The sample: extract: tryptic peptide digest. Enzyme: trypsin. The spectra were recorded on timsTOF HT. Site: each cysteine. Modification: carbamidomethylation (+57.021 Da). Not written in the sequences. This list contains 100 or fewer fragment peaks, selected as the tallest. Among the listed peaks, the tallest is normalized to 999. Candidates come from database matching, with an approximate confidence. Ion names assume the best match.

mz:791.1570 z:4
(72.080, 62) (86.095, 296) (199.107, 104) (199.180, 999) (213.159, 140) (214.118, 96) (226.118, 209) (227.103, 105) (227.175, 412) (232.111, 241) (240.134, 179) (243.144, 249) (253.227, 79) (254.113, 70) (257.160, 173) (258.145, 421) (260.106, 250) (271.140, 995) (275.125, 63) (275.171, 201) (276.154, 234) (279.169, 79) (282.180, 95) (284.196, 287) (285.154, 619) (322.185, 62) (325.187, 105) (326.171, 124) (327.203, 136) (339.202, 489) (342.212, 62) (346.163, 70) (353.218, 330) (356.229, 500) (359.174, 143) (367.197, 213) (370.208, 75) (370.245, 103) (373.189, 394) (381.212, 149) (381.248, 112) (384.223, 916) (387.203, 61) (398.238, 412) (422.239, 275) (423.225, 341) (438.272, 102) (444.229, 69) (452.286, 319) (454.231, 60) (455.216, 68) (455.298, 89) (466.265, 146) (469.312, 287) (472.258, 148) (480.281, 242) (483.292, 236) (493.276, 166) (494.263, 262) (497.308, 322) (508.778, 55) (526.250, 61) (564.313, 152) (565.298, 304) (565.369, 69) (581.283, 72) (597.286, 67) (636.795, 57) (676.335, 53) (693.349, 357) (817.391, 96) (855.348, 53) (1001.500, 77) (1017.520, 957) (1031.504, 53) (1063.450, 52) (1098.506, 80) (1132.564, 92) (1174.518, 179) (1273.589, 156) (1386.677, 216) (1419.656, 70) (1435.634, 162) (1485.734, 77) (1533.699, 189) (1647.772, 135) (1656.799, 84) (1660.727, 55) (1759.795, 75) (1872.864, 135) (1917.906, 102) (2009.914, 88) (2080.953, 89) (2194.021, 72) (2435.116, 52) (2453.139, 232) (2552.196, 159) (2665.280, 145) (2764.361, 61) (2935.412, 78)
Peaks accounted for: y2 at 275.171; y3 at 422.239; y4 at 493.276; y5 at 564.313; y6 at 693.349; y9 at 1017.520; y10 at 1132.564; y16 at 1872.864; y17 at 2009.914; y18 at 2080.953; y19 at 2194.021; y21 at 2453.139; y22 at 2552.196; y23 at 2665.280; y24 at 2764.361; y26 at 2935.412; b2 at 227.175; b3 at 284.196; b4 at 398.238; b5 at 497.308; y2-18 at 257.160; y2-17 at 258.145; y6-17 at 676.335; y21-18 at 2435.116; b4-17 at 381.212; b5-17 at 480.281; a2 at 199.180; a4 at 370.245; a5 at 469.312; internal-GNV at 271.140; internal-LGN at 285.154; internal-LAH at 322.185; internal-PQV at 325.187; internal-NVL at 327.203; internal-AHH at 346.163; internal-VCV at 359.174; internal-LVC at 373.189; internal-LGNV at 384.223; internal-CVLA at 444.229; internal-PQVQ[Deamidated] at 454.231; internal-VLVC at 472.258; V immonium at 72.080; L/I immonium at 86.095
Putative IDs: {"LLGNVLVCVLAHHFGHDFN[Deamidated]PQVQ[Deamidated]AAFQK": "good, 90%", "LLGNVLVCVLAHHFGHDFN[Deamidated]PQVQAAFQ[Deamidated]K": "speculative, 5%"}
Mods: deamidation on N19 and deamidation on Q23; Bond coverage: 17 of 27; Neutral mass: 3160.599 Da